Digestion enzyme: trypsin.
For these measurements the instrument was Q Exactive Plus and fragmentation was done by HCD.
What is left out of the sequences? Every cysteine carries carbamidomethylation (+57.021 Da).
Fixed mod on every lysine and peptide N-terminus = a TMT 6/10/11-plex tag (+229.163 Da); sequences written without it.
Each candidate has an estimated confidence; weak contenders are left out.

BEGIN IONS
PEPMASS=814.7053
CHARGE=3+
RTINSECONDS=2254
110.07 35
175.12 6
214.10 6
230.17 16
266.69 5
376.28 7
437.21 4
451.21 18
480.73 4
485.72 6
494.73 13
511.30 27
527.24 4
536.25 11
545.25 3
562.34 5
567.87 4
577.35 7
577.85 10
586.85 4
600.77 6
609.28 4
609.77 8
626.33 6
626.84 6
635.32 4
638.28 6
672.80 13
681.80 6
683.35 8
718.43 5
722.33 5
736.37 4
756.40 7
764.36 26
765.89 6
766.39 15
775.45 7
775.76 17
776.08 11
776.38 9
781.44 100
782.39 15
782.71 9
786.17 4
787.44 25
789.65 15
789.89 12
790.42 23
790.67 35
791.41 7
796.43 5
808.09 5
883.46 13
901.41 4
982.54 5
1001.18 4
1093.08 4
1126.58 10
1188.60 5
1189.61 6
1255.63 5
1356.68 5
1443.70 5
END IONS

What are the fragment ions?
175.12: y1 +R, 609.28: y5, 635.32: b5, 764.36: b6 +E, 451.21: b7^2 +H, 494.73: b8^2 +S, 609.77: b10^2 +TE, 638.28: b11^2 +G, 681.80: b12^2 +S, 511.30: y5-H3PO4, 683.35: y7-H3PO4, 796.43: y8-H3PO4, 883.46: y9-H3PO4, 982.54: y10-H3PO4, 1126.58: y12-H3PO4, 1255.63: y13-H3PO4, 1356.68: y14-H3PO4, 1443.70: y15-H3PO4, 485.72: b8-H2O^2, 536.25: b9-H2O^2, 600.77: b10-H2O^2, 672.80: b12-H2O^2, 722.33: b13-H2O^2, 736.37: a6, 110.07: Imm-H, 230.17: tag ion

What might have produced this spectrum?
{"SSSGSEHSTEGSVSLGDGPLS(ph)R": "confident, 99%"}

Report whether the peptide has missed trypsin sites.
Zero missed sites.

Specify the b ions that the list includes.
b5, b6, b7, b8, b10, b11 and b12.

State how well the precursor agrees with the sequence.
The mass error is +1.2 ppm, as the calculated m/z is 814.7043.